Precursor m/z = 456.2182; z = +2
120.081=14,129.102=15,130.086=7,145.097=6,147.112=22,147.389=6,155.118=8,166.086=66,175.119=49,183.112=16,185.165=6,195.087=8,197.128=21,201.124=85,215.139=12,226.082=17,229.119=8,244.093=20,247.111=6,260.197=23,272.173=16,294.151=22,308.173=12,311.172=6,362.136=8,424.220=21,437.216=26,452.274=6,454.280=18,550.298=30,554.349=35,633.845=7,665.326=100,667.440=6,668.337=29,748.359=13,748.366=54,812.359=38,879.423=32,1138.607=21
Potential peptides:
1) VM(ox)DLFDR [99%]
Modifications: oxidation on M2
Calculated mass: 910.4219 Da
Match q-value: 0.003
Peak annotations:
120.081=14 imm F,129.102=15 unassigned,130.086=7 unassigned,145.097=6 unassigned,147.112=22 unassigned,147.389=6 unassigned,155.118=8 unassigned,166.086=66 unassigned,175.119=49 y1,183.112=16 b2-CH4SO,185.165=6 unassigned,195.087=8 unassigned,197.128=21 unassigned,201.124=85 unassigned,215.139=12 unassigned,226.082=17 unassigned,229.119=8 unassigned,244.093=20 unassigned,247.111=6 b2,260.197=23 unassigned,272.173=16 unassigned,294.151=22 unassigned,308.173=12 unassigned,311.172=6 unassigned,362.136=8 b3,424.220=21 precursor-CH4SO++,437.216=26 y3,452.274=6 unassigned,454.280=18 unassigned,550.298=30 y4,554.349=35 unassigned,633.845=7 unassigned,665.326=100 y5,667.440=6 unassigned,668.337=29 unassigned,748.359=13 unassigned,748.366=54 y6-CH4SO,812.359=38 y6,879.423=32 unassigned,1138.607=21 unassigned

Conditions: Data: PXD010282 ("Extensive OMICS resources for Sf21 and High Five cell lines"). The study's record names Spodoptera frugiperda and Trichoplusia ni. Conditions of this sample: strain: High Five; material: cells; extract: tryptic peptides, high pH reversed-phase prefractionated; method: MaxQuant Andromeda peak list, HCD FTMS. enzyme=trypsin. Multiply charged fragments may be listed at their singly charged m/z, since the data were charge-deconvoluted.